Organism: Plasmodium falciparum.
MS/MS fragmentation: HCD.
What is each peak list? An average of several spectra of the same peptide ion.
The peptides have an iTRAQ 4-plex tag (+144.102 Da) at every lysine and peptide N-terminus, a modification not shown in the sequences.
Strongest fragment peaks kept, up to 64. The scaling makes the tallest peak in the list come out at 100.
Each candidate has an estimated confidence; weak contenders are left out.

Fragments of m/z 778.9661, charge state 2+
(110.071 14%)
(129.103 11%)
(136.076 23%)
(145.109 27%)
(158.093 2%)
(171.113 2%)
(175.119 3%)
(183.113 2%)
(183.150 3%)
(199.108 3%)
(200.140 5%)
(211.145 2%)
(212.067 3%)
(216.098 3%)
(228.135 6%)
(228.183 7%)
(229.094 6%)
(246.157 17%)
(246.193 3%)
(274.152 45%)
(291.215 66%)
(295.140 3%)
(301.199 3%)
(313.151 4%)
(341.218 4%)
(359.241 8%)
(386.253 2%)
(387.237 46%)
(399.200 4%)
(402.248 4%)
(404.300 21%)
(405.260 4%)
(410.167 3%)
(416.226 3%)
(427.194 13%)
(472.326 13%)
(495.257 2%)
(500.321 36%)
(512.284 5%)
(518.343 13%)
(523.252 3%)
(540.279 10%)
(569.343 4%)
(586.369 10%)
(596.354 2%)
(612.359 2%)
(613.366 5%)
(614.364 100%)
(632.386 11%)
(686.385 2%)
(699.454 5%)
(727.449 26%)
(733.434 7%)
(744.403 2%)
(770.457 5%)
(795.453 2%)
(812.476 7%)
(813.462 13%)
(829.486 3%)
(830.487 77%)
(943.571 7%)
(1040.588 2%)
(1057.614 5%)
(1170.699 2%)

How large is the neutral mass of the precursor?
Neutral mass: 1555.918 Da; formula: (m/z − 1.00728) × 2.

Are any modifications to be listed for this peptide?
No, nothing to report.

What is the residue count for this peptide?
The peptide has 11 residues.

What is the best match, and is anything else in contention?
ELLNIPTNNIK (prob. 0.99)

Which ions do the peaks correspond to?
291.215 is y1, 404.300 is y2, 518.343 is y3, 632.386 is y4, 733.434 is y5, 830.487 is y6, 943.571 is y7, 1057.614 is y8, 1170.699 is y9, 274.152 is b1, 387.237 is b2, 500.321 is b3, 614.364 is b4, 727.449 is b5, 812.476 is y6-H2O, 813.462 is y6-NH3, 1040.588 is y8-NH3, 596.354 is b4-H2O, 246.157 is a1, 359.241 is a2, 472.326 is a3, 586.369 is a4, 699.454 is a5, 770.457 is prec-NH3^2+, 171.113 is int. PT-CO, 183.150 is int. IP-CO, 199.108 is int. PT, 200.140 is int. LN-CO, 211.145 is int. IP, 216.098 is int. TN, 228.135 is int. LN, 229.094 is int. NN, 295.140 is int. PTN-H2O, 313.151 is int. PTN, 341.218 is int. LLN, 427.194 is int. PTNN, 540.279 is int. PTNNI, 145.109 is cleaved tag

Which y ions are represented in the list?
y1, y2, y3, y4, y5, y6, y7, y8 and y9.

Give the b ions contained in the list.
b1, b2, b3, b4 and b5.

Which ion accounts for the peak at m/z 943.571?
m/z 943.571 is assigned as y7, that is, the last 7 residues (IPTNNIK), charge 1+.